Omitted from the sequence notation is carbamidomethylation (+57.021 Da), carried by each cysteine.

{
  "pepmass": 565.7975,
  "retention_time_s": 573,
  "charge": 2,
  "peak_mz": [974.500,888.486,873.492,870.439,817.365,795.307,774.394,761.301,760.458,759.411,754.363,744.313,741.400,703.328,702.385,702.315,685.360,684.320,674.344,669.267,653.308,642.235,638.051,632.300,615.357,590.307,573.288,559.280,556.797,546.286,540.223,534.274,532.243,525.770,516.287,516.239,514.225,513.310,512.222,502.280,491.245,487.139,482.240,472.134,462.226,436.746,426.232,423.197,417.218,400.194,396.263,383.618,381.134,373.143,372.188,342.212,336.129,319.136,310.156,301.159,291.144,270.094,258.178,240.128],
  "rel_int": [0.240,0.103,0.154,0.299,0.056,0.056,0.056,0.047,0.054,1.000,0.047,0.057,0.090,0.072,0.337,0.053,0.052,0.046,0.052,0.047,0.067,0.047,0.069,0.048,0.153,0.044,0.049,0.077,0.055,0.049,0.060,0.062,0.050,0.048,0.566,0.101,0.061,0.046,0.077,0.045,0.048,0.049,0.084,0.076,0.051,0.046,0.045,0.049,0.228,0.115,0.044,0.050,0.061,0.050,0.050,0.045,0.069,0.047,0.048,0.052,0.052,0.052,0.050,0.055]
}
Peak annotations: 417.218 is y4; 516.287 is y5 +V; 615.357 is y6 +V; 702.385 is y7 +S; 759.411 is y8 +G; 974.500 is y10 +SQ; 372.188 is b4; 516.239 is b6 +GS; 400.194 is y4-NH3; 685.360 is y7-NH3; 741.400 is y8-H2O; 870.439 is y9-NH3; 754.363 is b9-NH3; 556.797 is precursor-H2O++
Assignment: GVSQGSVVGQGR (99%)
Mods: none
Elemental formula: C45H79N17O17
Calculated monoisotopic mass: 1129.5840 Da
Precursor error: -3.1 ppm
Cleavages seen: 6 of 11
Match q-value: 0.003
From protein: Fibroin heavy chain-like isoform X1 (LOC113111428, A0A6P6QF09)

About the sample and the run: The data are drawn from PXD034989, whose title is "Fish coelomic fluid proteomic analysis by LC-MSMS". Peptides were produced with trypsin as the protease. For these measurements the instrument was timsTOF Pro.